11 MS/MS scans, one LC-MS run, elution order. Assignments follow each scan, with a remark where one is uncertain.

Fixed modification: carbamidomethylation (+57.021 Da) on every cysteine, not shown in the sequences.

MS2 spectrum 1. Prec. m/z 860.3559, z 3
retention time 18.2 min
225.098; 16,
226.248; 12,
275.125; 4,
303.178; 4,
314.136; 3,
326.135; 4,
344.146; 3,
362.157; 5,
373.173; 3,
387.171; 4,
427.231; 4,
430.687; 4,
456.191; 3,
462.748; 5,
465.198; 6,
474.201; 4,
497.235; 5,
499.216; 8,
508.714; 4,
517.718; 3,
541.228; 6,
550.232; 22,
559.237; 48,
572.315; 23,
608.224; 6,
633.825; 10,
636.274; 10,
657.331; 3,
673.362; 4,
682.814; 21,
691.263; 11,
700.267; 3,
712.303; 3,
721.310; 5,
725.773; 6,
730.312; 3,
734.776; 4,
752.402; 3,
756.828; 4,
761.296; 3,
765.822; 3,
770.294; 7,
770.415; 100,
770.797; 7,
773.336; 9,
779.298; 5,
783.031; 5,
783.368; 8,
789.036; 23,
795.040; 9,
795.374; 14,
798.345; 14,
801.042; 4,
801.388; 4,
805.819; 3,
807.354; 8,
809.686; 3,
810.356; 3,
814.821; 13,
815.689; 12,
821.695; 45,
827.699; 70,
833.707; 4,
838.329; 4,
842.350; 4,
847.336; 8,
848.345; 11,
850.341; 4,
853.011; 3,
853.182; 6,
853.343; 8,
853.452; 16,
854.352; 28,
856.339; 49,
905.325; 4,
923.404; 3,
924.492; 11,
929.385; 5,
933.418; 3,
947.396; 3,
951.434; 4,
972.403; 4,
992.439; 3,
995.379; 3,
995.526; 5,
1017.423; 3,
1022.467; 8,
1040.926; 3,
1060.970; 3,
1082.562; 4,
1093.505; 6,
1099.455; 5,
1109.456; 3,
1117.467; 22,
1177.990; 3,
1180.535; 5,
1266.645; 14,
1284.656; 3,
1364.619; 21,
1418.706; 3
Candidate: HSHHHHSSST[+79.9663]PSSAAT[+79.9663]PTPTAGAR
Confidence in the match: 55%
Alternative assignments: HSHHHHSSS[+79.9663]TPSSAAT[+79.9663]PTPTAGAR 30%; HSHHHHSS[+79.9663]STPSSAAT[+79.9663]PTPTAGAR 10%
Interpreted peaks for the first candidate:
ion	m/z
b2	225.098
internal-HH	275.125
y3	303.178
b3-18	344.146
b3	362.157
b6^2+	387.171
y9-98^2+	427.231
b7^2+	430.687
y10-98^2+	462.748
b8-18^2+	465.198
b8^2+	474.201
b4	499.216
b9-18^2+	508.714
b9^2+	517.718
b10-98^2+	559.237
y6	572.315
b10^2+	608.224
y14-98^2+	633.825
b5	636.274
y7	673.362
y14^2+	682.814
b12-18^2+	691.263
b12^2+	700.267
b14-98^2+	730.312
b13-18^2+	734.776
y8-18	752.402
b14-18^2+	770.294
y8	770.415
b14-18^2+ isotope	770.797
b6	773.336
b14^2+	779.298
b15-18^2+	805.819
b15^2+	814.821
p-98^3+	827.699
b7-18	842.350
y9-98	853.452
p-18^3+	854.352
b16-98^2+	856.339
b16^2+	905.325
y19-98^2+	923.404
y10-98	924.492
b8-18	929.385
y9-18	933.418
b8	947.396
y9	951.434
y19^2+	972.403
b18-18^2+	995.379
y11-98	995.526
y10	1022.467
y20^2+	1040.926
y12-98	1082.562
y11	1093.505
y21^2+	1109.456
b10-98	1117.467
y22^2+	1177.990
y12	1180.535
y14-98	1266.645
y14	1364.619

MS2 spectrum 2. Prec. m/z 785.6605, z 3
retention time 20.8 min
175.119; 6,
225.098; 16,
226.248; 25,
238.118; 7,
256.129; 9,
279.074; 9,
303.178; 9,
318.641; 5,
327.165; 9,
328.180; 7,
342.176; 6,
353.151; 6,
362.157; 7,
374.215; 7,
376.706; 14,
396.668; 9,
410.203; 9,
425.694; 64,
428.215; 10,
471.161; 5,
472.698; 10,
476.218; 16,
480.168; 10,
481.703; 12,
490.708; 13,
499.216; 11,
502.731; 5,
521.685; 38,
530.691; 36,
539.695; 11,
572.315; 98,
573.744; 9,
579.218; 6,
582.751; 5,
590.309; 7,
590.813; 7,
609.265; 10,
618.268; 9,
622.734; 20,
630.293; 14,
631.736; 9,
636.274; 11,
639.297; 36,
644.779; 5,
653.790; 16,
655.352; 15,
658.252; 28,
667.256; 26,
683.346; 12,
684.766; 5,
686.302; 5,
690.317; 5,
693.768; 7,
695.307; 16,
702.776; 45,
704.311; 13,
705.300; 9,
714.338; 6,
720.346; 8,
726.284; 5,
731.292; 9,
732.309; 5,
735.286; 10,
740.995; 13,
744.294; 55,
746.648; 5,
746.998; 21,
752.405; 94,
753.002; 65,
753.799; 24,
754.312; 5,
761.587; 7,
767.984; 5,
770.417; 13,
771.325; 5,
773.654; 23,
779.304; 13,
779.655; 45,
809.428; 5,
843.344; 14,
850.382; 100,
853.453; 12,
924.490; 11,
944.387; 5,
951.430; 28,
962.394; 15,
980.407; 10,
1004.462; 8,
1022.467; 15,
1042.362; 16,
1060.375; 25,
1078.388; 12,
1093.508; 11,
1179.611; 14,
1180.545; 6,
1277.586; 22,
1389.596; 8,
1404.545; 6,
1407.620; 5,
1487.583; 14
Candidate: HSHHHS[+79.9663]SSTPSAATPT[+79.9663]PTAGAR
Confidence in the match: 90%
Alternative assignments: HSHHHSS[+79.9663]STPSAATPT[+79.9663]PTAGAR 5%
Interpreted peaks for the first candidate:
ion	m/z
y1	175.119
b2	225.098
internal-PSA-18	238.118
internal-PSA	256.129
internal-PT[+79.9663]	279.074
y3	303.178
b5^2+	318.641
internal-PSAA	327.165
y7-98^2+	328.180
b6-98^2+	353.151
b3	362.157
y4	374.215
y8-98^2+	376.706
b7-98^2+	396.668
y8^2+	425.694
internal-PSAAT	428.215
y9^2+	476.218
b8-18^2+	480.168
b9-98^2+	490.708
b4	499.216
y10-18^2+	502.731
b9-18^2+	530.691
b9^2+	539.695
y6	572.315
b10-18^2+	579.218
b11-98^2+	582.751
y13-98^2+	590.309
y13-98^2+ isotope	590.813
b5-18	618.268
b11-18^2+	622.734
y13-18^2+	630.293
b11^2+	631.736
b5	636.274
y13^2+	639.297
b13-98^2+	653.790
y7-98	655.352
b12-18^2+	658.252
b12^2+	667.256
b13-18^2+	693.768
b13^2+	702.776
b14-98^2+	704.311
b6-98	705.300
b14-18^2+	744.294
y8-98	752.405
p-98^3+	753.002
p-18^3+	779.655
b16-98^2+	843.344
y8	850.382
y9-98	853.453
y10-98	924.490
y9	951.430
b9-98	980.407
y10-18	1004.462
y10	1022.467
b9-18	1060.375
b9	1078.388
y11	1093.508
y13-98	1179.611
y12	1180.545
y13	1277.586
b13	1404.545
b14-98	1407.620
b14-18	1487.583

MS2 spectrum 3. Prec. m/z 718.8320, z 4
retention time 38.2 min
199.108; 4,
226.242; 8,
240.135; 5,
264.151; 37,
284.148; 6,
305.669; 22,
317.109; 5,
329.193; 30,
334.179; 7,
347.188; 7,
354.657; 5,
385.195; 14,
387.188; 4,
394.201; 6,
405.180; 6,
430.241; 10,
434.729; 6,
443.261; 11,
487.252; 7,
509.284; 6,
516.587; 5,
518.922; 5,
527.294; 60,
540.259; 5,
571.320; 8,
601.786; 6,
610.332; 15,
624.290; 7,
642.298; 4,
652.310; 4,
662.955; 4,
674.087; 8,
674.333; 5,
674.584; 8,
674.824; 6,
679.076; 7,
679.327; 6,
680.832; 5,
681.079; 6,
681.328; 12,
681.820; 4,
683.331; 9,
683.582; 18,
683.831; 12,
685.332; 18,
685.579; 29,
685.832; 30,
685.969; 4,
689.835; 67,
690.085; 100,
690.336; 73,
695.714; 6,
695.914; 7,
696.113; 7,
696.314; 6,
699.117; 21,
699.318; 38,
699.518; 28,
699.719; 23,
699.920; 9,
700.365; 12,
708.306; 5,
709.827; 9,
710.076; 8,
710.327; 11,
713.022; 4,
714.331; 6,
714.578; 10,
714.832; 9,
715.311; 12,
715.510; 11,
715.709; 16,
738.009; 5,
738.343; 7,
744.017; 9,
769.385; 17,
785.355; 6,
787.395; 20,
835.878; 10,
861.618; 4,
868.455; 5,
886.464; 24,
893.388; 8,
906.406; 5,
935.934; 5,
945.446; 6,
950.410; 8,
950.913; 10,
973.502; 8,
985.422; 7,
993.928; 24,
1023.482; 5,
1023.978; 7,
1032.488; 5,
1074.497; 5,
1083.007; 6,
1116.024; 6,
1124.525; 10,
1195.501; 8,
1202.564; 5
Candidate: KSQVQESVSNDTM[+15.9949]VKPDSSTT[+79.9663]PTPGR
Confidence in the match: 99%
Interpreted peaks:
ion	m/z
b2-17	199.108
y5^2+	264.151
y6-98^2+	305.669
internal-SND	317.109
y3	329.193
y6^2+	354.657
b7-18^2+	385.195
b7^2+	394.201
y7^2+	405.180
y4	430.241
b8-18^2+	434.729
b4	443.261
b9^2+	487.252
y5-18	509.284
y5	527.294
b5	571.320
b11^2+	601.786
y6-98	610.332
b12^2+	652.310
y18^3+	662.955
b6-17	683.331
b6	700.365
y6	708.306
p-18^4+	714.331
p-17^4+	714.578
p-17^4+ isotope	714.832
b7-18	769.385
y14^2+	785.355
b7	787.395
y15^2+	835.878
b8-18	868.455
b8	886.464
y16^2+	893.388
b17^2+	945.446
y17^2+	950.410
y17^2+ isotope	950.913
b9	973.502
y18-17^2+	985.422
y18^2+	993.928
b19-18^2+	1023.482
b19-17^2+	1023.978
b19^2+	1032.488
b20-17^2+	1074.497
b20^2+	1083.007
b21-98^2+	1124.525
y11	1195.501
b11	1202.564

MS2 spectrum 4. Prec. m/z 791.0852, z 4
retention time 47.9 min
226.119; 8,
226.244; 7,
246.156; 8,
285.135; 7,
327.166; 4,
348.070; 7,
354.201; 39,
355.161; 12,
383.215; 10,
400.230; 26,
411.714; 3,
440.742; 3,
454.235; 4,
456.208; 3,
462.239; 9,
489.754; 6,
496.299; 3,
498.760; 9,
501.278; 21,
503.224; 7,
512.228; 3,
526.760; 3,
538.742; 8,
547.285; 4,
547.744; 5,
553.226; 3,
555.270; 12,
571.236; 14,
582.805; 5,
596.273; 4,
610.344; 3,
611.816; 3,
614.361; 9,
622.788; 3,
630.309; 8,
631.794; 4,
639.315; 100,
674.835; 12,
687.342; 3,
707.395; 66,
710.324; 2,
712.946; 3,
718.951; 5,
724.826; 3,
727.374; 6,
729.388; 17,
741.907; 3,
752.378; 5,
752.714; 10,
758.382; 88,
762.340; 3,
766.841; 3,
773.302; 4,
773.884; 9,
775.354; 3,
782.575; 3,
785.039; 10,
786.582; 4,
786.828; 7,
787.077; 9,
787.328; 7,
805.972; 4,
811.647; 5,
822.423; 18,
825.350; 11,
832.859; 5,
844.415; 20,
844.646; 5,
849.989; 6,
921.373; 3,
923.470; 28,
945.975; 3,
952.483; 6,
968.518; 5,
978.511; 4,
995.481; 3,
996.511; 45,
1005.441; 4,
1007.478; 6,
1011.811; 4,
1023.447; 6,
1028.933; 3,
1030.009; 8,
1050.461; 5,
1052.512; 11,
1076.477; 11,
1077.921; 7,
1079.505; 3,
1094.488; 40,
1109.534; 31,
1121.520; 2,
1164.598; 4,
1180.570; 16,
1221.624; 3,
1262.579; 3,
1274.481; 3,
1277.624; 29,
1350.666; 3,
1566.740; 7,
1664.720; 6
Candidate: FHS[+79.9663]M[+15.9949]EKPQFDHQNSSGSNYDDLTPQR
Confidence in the match: 45%
Alternative assignments: FHSM[+15.9949]EKPQFDHQNS[+79.9663]SGSNYDDLTPQR 20%; FHSM[+15.9949]EKPQFDHQNSS[+79.9663]GSNYDDLTPQR 20%; FHSM[+15.9949]EKPQFDHQNSSGS[+79.9663]NYDDLTPQR 5%
Interpreted peaks for the first candidate:
ion	m/z
b2	285.135
y3	400.230
y4	501.278
y10-17^2+	596.273
y5	614.361
b18^3+	718.951
y6	729.388
b19^3+	773.302
p-18^4+	786.582
p-17^4+	786.828
p-17^4+ isotope	787.077
p-17^4+ 2nd isotope	787.328
b20^3+	811.647
y15-17^2+	832.859
y7	844.415
b21^3+	849.989
b23^3+	921.373
y8	1007.478
b18-98^2+	1028.933
b18^2+	1077.921
y9	1121.520
b21^2+	1274.481
y15-17	1664.720

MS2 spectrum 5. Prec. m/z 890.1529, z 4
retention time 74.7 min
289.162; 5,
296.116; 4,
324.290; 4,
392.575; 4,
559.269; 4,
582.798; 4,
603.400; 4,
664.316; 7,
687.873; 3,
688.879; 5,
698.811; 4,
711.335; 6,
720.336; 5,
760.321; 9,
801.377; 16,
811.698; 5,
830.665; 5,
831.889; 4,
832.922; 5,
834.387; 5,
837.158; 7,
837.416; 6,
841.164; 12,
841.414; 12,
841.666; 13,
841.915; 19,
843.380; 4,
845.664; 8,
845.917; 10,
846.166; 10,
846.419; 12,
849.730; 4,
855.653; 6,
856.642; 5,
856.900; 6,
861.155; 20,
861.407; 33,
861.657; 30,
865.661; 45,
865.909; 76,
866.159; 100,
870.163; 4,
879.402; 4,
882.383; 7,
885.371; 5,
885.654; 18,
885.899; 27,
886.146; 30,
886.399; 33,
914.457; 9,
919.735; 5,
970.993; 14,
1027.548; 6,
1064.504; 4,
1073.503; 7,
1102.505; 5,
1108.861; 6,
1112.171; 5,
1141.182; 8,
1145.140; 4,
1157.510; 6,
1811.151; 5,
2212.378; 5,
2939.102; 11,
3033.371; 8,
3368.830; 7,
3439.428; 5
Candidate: HS[+79.9663]GSNT[+79.9663]PFSSRPTTPTHGSSPIHLLHNFNNR
Confidence in the match: 20%
Alternative assignments: HSGSNT[+79.9663]PFSSRPTT[+79.9663]PTHGSSPIHLLHNFNNR 10%; HSGS[+79.9663]NT[+79.9663]PFSSRPTTPTHGSSPIHLLHNFNNR 10%; HS[+79.9663]GSNTPFSSRPTT[+79.9663]PTHGSSPIHLLHNFNNR 5%
Interpreted peaks for the first candidate:
ion	m/z
y2	289.162
y9^2+	582.798
y5	664.316
y11^2+	687.873
b14-98^2+	760.321
y6	801.377
p-98^4+	865.661
p-98^4+ isotope	865.909
p-98^4+ 2nd isotope	866.159
p-18^4+	885.654
p-17^4+	885.899
p-17^4+ isotope	886.146
p-17^4+ 2nd isotope	886.399
y7	914.457
b25^3+	919.735
y17^2+	970.993
y8	1027.548

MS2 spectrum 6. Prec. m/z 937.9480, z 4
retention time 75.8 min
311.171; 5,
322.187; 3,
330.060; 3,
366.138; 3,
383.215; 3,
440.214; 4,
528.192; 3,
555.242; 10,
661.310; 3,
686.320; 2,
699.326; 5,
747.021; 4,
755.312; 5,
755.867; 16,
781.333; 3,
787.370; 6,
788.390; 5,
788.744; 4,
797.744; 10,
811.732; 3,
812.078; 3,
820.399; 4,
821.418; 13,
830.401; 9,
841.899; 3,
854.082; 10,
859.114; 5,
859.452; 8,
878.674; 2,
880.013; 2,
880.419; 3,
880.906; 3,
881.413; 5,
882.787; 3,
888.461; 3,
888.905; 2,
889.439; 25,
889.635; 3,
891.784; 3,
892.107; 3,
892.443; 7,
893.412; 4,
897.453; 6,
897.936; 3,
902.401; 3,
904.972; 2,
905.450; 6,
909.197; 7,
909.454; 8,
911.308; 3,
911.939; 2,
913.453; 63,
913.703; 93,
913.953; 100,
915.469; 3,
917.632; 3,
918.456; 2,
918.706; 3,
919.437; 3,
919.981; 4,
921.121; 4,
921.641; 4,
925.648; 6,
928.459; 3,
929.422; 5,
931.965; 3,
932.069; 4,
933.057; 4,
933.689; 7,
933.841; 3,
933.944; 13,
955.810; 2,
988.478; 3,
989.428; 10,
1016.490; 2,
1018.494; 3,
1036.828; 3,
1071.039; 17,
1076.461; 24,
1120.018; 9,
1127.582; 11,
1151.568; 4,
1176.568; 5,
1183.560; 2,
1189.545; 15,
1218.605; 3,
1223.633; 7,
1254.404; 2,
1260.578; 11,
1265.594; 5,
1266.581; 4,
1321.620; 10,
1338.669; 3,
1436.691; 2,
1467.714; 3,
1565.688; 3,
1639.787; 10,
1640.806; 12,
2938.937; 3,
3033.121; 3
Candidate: S[+79.9663]IADMIQRPHSAGNRPIAQDIHAISSDTSSEHAR
Confidence in the match: 50%
Alternative assignments: SIADMIQRPHS[+79.9663]AGNRPIAQDIHAISSDTSSEHAR 40%
Interpreted peaks for the first candidate:
ion	m/z
internal-IHA	322.187
y3	383.215
y6	686.320
y13^2+	699.326
b20^3+	747.021
y14^2+	755.867
y7	787.370
y23^3+	811.732
b22^3+	830.401
b23^3+	854.082
b24^3+	891.784
b8-98	897.453
y8	902.401
p-98^4+	913.453
p-98^4+ isotope	913.703
p-98^4+ 2nd isotope	913.953
p-17^4+	933.689
p-17^4+ isotope	933.944
y9	989.428
b20-98^2+	1071.039
y10	1076.461
b20^2+	1120.018
b21-98^2+	1127.582
b21^2+	1176.568
y11	1189.545
b11-98	1218.605
y12	1260.578

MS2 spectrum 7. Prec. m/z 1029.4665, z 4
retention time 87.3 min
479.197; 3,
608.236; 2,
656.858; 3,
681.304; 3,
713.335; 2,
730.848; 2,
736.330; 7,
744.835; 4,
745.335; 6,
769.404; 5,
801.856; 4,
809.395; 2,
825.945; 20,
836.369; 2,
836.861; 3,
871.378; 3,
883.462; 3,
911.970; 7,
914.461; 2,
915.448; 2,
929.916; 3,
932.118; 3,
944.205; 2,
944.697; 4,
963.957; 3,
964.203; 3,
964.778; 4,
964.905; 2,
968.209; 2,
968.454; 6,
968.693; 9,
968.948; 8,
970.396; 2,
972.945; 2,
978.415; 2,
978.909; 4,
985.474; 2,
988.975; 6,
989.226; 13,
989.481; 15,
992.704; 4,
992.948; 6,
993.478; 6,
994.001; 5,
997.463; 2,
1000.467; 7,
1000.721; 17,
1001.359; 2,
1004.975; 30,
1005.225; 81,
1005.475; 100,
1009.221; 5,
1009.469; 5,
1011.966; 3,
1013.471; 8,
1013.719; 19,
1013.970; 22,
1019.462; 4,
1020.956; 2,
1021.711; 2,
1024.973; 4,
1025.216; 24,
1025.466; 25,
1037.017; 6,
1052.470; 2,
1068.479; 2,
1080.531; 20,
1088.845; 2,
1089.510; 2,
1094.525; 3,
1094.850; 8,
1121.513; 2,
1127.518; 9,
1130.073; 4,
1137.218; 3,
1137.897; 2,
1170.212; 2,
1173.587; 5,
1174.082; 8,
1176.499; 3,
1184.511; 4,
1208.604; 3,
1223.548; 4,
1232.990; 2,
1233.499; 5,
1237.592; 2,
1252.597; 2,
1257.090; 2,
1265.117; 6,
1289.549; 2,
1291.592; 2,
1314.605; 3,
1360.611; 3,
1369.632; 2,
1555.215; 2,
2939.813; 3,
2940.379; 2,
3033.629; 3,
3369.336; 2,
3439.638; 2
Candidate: FPSM[+15.9949]EKPQFDHQNS[+79.9663]SVSSYGDLPELQRPETSPLDR
Confidence in the match: 90%
Interpreted peaks:
ion	m/z
b4	479.197
b5	608.236
b6	736.330
b12^2+	744.835
b12^2+ isotope	745.335
y13^2+	769.404
b13^2+	801.856
y14^2+	825.945
b14-98^2+	836.369
y15^2+	883.462
y16^2+	911.970
y8	914.461
y25^3+	964.778
b17-98^2+	972.945
b16^2+	978.415
y34^4+	992.704
y34^4+ isotope	992.948
p-98^4+	1004.975
p-98^4+ isotope	1005.225
p-98^4+ 2nd isotope	1005.475
p-64^4+	1013.471
p-64^4+ isotope	1013.719
p-64^4+ 2nd isotope	1013.970
p-18^4+	1024.973
p-17^4+	1025.216
p-17^4+ isotope	1025.466
y18^2+	1037.017
y19^2+	1080.531
y20^2+	1130.073
y21^2+	1173.587
y21^2+ isotope	1174.082
b10	1223.548
b21^2+	1232.990
b21^2+ isotope	1233.499
y22^2+	1257.090
y23-98^2+	1265.117
b22^2+	1289.549
b11	1360.611
y24-17^2+	1369.632

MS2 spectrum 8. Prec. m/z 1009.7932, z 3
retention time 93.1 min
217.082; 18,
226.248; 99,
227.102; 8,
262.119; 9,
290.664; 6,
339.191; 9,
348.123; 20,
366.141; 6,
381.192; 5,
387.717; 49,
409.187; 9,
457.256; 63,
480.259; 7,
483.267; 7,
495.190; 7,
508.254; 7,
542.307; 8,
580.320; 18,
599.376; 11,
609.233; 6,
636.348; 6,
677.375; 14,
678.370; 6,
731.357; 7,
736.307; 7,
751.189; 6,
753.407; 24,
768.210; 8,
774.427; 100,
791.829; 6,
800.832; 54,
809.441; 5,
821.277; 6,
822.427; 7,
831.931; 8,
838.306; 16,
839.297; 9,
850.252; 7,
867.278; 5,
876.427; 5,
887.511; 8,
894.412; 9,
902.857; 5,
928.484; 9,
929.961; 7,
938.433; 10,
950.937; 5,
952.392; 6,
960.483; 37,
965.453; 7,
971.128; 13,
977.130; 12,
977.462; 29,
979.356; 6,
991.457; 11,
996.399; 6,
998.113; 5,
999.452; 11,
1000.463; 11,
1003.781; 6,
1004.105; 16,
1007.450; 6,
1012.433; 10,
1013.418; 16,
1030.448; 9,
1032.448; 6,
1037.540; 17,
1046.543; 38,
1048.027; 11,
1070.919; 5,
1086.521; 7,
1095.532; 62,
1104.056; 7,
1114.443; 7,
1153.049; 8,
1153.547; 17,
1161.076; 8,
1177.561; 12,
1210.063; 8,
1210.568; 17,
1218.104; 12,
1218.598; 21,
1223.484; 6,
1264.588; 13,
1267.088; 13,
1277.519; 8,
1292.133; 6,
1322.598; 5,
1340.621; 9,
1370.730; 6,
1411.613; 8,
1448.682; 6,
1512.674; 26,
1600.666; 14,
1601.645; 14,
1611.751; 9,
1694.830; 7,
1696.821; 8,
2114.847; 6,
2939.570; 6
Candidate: TDMFNNDPSFVSS[+79.9663]PHSTGIPGSMRPLR
Confidence in the match: 70%
Alternative assignments: TDMFNNDPSFVS[+79.9663]SPHSTGIPGSMRPLR 15%
Interpreted peaks for the first candidate:
ion	m/z
b2	217.082
b3	348.123
y8^2+	457.256
b4	495.190
y10^2+	542.307
b5	609.233
y12^2+	636.348
y14^2+	753.407
b7-17	821.277
b7	838.306
y17^2+	929.961
b18-98^2+	952.392
p-98^3+	977.130
p-98^3+ isotope	977.462
p-18^3+	1003.781
p-17^3+	1004.105
y20-98^2+	1046.543
y20-18^2+	1086.521
y20^2+	1095.532
y21-98^2+	1104.056
y21^2+	1153.049
y21^2+ isotope	1153.547
y22-98^2+	1161.076
y22^2+	1210.063
y22^2+ isotope	1210.568
y23-98^2+	1218.104
y23-98^2+ isotope	1218.598
y23^2+	1267.088
y24^2+	1340.621
b19	2114.847
Apparently also in the isolation window: GFGFVTM[+15.9949]SSVDEAETAVEK/2 at m/z 1010.47, with b3 262.119, b4 409.187, b5 508.254, y8 876.427, y9 991.457, y11 1177.561, y12 1264.588, y14 1512.674, y15 1611.751

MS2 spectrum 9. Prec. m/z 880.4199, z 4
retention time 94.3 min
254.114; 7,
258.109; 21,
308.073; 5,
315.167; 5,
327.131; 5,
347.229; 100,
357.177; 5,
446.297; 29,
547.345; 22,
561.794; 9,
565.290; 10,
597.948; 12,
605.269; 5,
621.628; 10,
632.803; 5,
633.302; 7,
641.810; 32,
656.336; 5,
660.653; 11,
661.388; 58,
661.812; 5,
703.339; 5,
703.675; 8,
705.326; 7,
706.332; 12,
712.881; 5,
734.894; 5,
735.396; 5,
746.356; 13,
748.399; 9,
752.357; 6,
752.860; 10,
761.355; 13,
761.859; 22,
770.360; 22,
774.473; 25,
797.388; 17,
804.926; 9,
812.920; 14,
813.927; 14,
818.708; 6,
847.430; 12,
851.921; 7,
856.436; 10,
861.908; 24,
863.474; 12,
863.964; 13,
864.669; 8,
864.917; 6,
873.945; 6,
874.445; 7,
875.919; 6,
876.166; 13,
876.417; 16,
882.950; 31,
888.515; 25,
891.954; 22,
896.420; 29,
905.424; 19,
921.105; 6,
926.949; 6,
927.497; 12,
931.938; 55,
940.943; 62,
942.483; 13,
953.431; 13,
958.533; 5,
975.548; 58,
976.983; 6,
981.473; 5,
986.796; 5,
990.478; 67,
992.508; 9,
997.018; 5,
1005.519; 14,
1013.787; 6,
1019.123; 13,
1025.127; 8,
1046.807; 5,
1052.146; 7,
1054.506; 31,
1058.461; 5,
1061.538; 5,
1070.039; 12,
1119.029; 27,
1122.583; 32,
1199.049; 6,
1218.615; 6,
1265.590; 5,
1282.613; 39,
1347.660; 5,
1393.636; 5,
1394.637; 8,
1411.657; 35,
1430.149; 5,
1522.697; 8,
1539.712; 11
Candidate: SS[+79.9663]PPPEKPTAHLSLAESAVQECM[+15.9949]SNINTVISK
Confidence in the match: 85%
Alternative assignments: SSPPPEKPT[+79.9663]AHLSLAESAVQECM[+15.9949]SNINTVISK 10%
Interpreted peaks for the first candidate:
ion	m/z
b3-98	254.114
internal-QE	258.109
internal-CM[+15.9949]	308.073
internal-SNI	315.167
y3	347.229
internal-VQE	357.177
y4	446.297
y5	547.345
y10^2+	561.794
b11^2+	605.269
y11-18^2+	632.803
y11-17^2+	633.302
y11^2+	641.810
b13-98^2+	656.336
b19^3+	660.653
y6	661.388
b12^2+	661.812
b20^3+	703.339
b20^3+ isotope	703.675
b13^2+	705.326
y12^2+	706.332
b14-98^2+	712.881
b21^3+	746.356
b15-98^2+	748.399
b14-18^2+	752.860
y13-18^2+	761.355
y13-18^2+ isotope	761.859
y13^2+	770.360
y7	774.473
b15^2+	797.388
b16-98^2+	812.920
b17-98^2+	856.436
b16^2+	861.908
p-18^4+	875.919
p-17^4+	876.166
p-17^4+ isotope	876.417
y8	888.515
b18-98^2+	891.954
b17-18^2+	896.420
b17^2+	905.424
b18-18^2+	931.938
b18^2+	940.943
b26^3+	953.431
y9	975.548
b19-18^2+	981.473
b19^2+	990.478
b20-98^2+	1005.519
b28^3+	1025.127
b20^2+	1054.506
b21-98^2+	1070.039
b21^2+	1119.029
y10	1122.583
b22^2+	1199.049
y11-64	1218.615
y11-17	1265.590
y11	1282.613
y12-64	1347.660
y12-18	1393.636
y12-17	1394.637
y12	1411.657
y13-17	1522.697
y13	1539.712

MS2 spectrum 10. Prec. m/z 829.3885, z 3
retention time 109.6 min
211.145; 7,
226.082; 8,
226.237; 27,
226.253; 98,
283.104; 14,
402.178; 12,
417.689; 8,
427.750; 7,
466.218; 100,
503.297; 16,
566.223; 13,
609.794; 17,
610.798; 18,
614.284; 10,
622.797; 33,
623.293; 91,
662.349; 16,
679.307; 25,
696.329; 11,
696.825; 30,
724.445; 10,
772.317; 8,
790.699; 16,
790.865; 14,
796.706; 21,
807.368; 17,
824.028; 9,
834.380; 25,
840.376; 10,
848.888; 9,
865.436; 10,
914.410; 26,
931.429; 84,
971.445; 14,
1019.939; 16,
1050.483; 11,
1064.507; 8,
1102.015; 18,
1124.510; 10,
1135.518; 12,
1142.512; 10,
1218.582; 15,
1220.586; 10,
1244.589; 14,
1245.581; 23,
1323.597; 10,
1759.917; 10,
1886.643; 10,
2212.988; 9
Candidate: LTS[+79.9663]PVSSGQLLGMGFPPGMESTGR
Confidence in the match: 60%
Alternative assignments: LTSPVS[+79.9663]SGQLLGMGFPPGMESTGR 10%; LTSPVSS[+79.9663]GQLLGMGFPPGMESTGR 10%; LT[+79.9663]SPVSSGQLLGMGFPPGMESTGR 10%
Interpreted peaks for the first candidate:
ion	m/z
y8^2+	417.689
y9^2+	466.218
y8	834.380
y9-17	914.410
y9	931.429
b10	1050.483
y11	1135.518
b12	1220.586
y13	1323.597

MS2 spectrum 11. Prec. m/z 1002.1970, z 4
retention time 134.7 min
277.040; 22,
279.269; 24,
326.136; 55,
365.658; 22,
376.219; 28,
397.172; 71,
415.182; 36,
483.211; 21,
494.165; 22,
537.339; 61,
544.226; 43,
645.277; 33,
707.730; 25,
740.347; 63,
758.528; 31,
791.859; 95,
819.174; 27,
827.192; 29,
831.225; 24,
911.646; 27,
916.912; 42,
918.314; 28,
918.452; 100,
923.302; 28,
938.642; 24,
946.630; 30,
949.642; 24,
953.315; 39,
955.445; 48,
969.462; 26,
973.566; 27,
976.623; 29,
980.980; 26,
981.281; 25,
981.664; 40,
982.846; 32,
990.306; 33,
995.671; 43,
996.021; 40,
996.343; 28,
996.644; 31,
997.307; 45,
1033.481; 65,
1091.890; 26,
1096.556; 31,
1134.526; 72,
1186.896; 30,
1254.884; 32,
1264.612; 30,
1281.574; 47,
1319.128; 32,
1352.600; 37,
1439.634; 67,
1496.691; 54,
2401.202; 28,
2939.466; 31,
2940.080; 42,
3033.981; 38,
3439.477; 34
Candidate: [+42.0106]-AETAETINTTISS[+79.9663]PPPESESSTTISAM[+15.9949]TDPTSQEAASK
Confidence in the match: 40%
Alternative assignments: [+42.0106]-AETAETINTTIS[+79.9663]SPPPESESSTTISAM[+15.9949]TDPTSQEAASK 10%; [+42.0106]-AETAETINTTISSPPPES[+79.9663]ESSTTISAM[+15.9949]TDPTSQEAASK 5%; [+42.0106]-AETAETINTTISSPPPESES[+79.9663]STTISAM[+15.9949]TDPTSQEAASK 5%
Interpreted peaks for the first candidate:
ion	m/z
b3-18	326.136
y4	376.219
b4-18	397.172
b4	415.182
b5	544.226
b6	645.277
b7-18	740.347
y9	918.452
b9-18	955.445
y10	1033.481
y11	1134.526
y12	1281.574
y13	1352.600
y14	1439.634

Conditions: Derived from Arabidopsis thaliana. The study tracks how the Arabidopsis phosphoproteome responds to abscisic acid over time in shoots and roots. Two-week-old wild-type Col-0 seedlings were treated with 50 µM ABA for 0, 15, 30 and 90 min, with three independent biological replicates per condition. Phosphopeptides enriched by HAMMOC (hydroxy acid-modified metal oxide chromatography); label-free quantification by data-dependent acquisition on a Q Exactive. Conditions of this sample: strain: Col-0; genotype: wild type; material: shoot; treatment: abscisic acid (ABA); dose: 50 µM; time: 90 min; extract: phosphopeptide enrichment (HAMMOC). The protease here was trypsin. Tandem mass spectra were obtained on Q Exactive by means of HCD fragmentation.